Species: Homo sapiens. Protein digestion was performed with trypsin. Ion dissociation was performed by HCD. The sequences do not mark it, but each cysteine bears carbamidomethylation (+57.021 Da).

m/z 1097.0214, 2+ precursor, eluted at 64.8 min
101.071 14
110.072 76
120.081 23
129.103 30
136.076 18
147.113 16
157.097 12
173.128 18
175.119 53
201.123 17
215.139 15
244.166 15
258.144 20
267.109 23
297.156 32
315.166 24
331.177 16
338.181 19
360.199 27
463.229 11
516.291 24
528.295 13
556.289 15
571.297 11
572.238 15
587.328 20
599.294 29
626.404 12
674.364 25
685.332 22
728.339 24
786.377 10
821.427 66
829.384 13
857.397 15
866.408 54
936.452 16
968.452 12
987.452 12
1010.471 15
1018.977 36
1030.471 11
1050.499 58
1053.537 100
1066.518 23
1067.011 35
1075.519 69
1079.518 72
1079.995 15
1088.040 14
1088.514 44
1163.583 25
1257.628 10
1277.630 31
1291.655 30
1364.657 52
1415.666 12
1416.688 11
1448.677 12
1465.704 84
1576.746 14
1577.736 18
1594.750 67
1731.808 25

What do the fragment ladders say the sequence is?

Given a precursor m/z of 1097.0214 and a charge of 2+, the neutral mass equals 2192.028 Da.

y ions, from the C-terminus, starting at water plus a proton (19.018):
y1 175.119: +156.101 = R
y3 360.199: +185.080 = tentatively A + N, or G + Q, order unknown
y(n) 516.291: +156.092 = tentatively R, or G + V, order unknown
y(n) 587.328: +71.037 = A
y(n) 674.364: +87.036 = S
y(n) 821.427: +147.063 = F
y(n) 936.452: +115.025 = D
y(n) 1050.499: +114.047 = N
y(n) 1163.583: +113.084 = L/I
y(n) 1277.630: +114.047 = N
y(n) 1364.657: +87.027 = S
y(n) 1465.704: +101.047 = T
y(n) 1594.750: +129.046 = E
y(n) 1731.808: +137.058 = H
Delta mass, final y ion to intact peptide (MH+): 461.23 = unidentified residues

Beginning at a proton (1.007), read the b ions from the N-terminus:
b(n) 157.097: +156.090 = tentatively R, or G + V, order unknown
b(n) 258.144: +101.047 = T
b(n) 315.166: +57.022 = G
b(n) 599.294: +284.128 = tentatively F + H, order unknown
b(n) 728.339: +129.045 = E
b(n) 829.384: +101.045 = T

Joining the ladders at b 315.166 and y 1731.808: 147.07 = F

Partial sequence: (156.090 Da)TGFHETSNLNDFSA(156.092 Da)(185.080 Da)R. I and L are not distinguished.

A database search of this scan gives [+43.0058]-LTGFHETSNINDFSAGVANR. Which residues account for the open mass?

156.090 = [+43.0058]-L (calculated 156.090)
156.092 = GV (calculated 156.090)
185.080 = AN (calculated 185.080)
The whole peptide comes to 2192.025 Da, against 2192.028 measured.

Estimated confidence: very high
What each peak is: imm(H) 110.072, imm(F) 120.081, a1 129.103, b1 157.097, y1 175.119, b2 258.144, internal-HE 267.109, b3-H2O 297.156, b3 315.166, y3 360.199, y5 516.291, a5 571.297, y6 587.328, b5 599.294, y7 674.364, b6 728.339, y8 821.427, b7 829.384, y16-H2O++ 857.397, y16++ 866.408, y9 936.452, y18++ 968.452, y19-NH3++ 1010.471, y19++ 1018.977, y10 1050.499, prec-NH3++ 1088.514, y11 1163.583, y12 1277.630, y13 1364.657, y14-NH3 1448.677, y14 1465.704, y15-H2O 1576.746, y15-H2O 13C 1577.736, y15 1594.750, y16 1731.808